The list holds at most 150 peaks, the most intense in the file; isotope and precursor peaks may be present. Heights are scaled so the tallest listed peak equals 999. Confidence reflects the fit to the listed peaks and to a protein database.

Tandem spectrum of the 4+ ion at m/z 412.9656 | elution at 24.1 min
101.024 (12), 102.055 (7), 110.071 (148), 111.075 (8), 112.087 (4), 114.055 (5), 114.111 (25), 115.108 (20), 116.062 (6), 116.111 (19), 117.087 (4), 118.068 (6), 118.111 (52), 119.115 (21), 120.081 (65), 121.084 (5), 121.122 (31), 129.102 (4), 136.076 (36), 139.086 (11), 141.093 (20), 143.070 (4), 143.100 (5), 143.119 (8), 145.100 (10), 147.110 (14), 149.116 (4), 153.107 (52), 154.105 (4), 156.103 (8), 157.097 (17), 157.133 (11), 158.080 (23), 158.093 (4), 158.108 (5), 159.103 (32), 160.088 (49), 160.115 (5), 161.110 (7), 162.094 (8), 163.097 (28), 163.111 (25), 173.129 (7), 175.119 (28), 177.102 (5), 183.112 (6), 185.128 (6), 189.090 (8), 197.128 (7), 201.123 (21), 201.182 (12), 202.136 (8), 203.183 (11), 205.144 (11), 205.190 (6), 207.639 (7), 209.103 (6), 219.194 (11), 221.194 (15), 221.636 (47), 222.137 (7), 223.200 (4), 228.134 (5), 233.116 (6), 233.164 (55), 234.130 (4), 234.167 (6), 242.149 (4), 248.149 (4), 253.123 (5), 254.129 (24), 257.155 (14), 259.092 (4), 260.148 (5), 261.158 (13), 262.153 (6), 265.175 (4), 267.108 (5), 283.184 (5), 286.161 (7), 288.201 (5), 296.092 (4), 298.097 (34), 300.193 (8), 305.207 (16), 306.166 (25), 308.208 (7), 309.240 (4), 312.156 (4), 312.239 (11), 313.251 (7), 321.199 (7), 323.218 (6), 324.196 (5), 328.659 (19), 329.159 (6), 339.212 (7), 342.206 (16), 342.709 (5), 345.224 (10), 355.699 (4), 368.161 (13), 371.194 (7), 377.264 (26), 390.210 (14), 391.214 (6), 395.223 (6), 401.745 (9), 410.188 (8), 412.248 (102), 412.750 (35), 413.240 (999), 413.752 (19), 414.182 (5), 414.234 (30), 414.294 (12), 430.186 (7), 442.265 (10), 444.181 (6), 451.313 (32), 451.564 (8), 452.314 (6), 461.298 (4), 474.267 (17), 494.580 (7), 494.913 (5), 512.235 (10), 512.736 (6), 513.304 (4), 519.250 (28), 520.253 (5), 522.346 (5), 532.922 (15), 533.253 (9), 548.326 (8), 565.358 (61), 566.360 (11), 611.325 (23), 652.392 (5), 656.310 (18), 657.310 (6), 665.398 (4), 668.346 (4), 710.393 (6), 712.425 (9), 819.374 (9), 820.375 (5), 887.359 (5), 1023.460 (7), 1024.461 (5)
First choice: (+304.21)-HALGFYHEQSR [85%]; alternatively (+304.21)-HAIGFYHEQSR [15%]
Leucine and isoleucine cannot be told apart here.
Formula: C67[13C]7H109N22[15N]O20 | Theoretical neutral mass: 1647.8424 Da | Mass error: -5.5 ppm | Matched intensity: 22% | Bonds covered: 10 of 10 | Residues the ladder does not order: none
Peak assignments under the best match:
- y1 +R, 175.119
- y2 +S, 262.153
- y3 +Q, 390.210
- y4 +E, 519.250
- y5 +H, 656.310
- y5++, 328.659
- y6 +Y, 819.374
- y6++, 410.188
- y8 +GF, 1023.460
- y8++, 512.235
- b1 +(+304.21)-H, 442.265
- b1++, 221.636
- b2 +A, 513.304
- b2++, 257.155
- b4++ +LG, 342.206
- y1-NH3, 158.093
- b2-H2O++, 248.149
- b4-H2O, 665.398
- internal-ALG, 242.149
- internal-GFY, 368.161
- immonium E, 102.055
- immonium H, 110.071
- immonium R-NH3, 112.087
- immonium Y, 136.076
- reporter, 114.111
- reporter, 115.108
- reporter, 116.111
- reporter, 118.111
- reporter, 119.115
- reporter, 121.122
- immonium H isotope, 111.075
- b1++ isotope, 222.137
- y5++ isotope, 329.159
- b4++ isotope, 342.709
- y3 isotope, 391.214
- y8++ isotope, 512.736
- y4 isotope, 520.253
- y5 isotope, 657.310
- y6 isotope, 820.375
- y8 isotope, 1024.461

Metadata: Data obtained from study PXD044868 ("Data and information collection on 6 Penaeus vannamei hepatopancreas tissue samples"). The sample comes from Penaeus vannamei. Experimental condition: material: hepatopancreas; treatment: white spot syndrome virus infection; time: 12 h post infection. Digestion protease: trypsin. Recorded on Q Exactive HF.